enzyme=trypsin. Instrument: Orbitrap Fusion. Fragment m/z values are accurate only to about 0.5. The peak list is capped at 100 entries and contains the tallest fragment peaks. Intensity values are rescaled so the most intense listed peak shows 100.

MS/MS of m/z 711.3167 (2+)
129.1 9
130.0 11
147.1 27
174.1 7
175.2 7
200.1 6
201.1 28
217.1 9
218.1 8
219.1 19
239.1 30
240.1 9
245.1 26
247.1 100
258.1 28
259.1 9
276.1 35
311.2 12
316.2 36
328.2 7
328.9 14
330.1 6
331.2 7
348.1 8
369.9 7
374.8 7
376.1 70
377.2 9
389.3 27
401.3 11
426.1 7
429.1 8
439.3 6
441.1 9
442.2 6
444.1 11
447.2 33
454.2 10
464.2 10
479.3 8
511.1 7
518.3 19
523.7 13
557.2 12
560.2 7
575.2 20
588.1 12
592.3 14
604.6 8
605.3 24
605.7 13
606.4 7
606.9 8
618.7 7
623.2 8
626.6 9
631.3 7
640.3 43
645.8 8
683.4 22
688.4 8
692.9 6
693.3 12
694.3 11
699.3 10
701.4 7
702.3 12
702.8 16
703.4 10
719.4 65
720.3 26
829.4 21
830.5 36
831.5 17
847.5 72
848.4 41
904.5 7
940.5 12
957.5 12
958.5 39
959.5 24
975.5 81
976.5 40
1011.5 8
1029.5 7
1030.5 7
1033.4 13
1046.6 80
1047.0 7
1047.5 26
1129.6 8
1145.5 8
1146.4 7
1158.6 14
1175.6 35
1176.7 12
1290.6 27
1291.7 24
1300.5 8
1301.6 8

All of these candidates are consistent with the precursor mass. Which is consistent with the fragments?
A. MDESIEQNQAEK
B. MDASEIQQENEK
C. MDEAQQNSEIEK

The answer is C, MDEAQQNSEIEK.

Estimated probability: 99%
Matched peaks: y1-18 (129.1) | y1 (147.1) | a2 (219.1) | b2 (247.1) | y2-18 (258.1) | y2 (276.1) | a3 (348.1) | b3 (376.1) | b3 isotope (377.2) | y3 (389.3) | b4-18 (429.1) | b4 (447.2) | y4 (518.3) | y9^2 (523.7) | b5-18 (557.2) | b5 (575.2) | y5 (605.3) | y11^2 (645.8) | y6-18 (701.4) | y6 (719.4) | y6 isotope (720.3) | y7-18 (829.4) | y7 (847.5) | y7 isotope (848.4) | b8 (904.5) | y8-18 (957.5) | y8-17 (958.5) | y8-17 isotope (959.5) | y8 (975.5) | y8 isotope (976.5) | y9-17 (1029.5) | b9 (1033.4) | y9 (1046.6) | b10-17 (1129.6) | y10-17 (1158.6) | y10 (1175.6) | y10 isotope (1176.7) | y11 (1290.6) | y11 isotope (1291.7)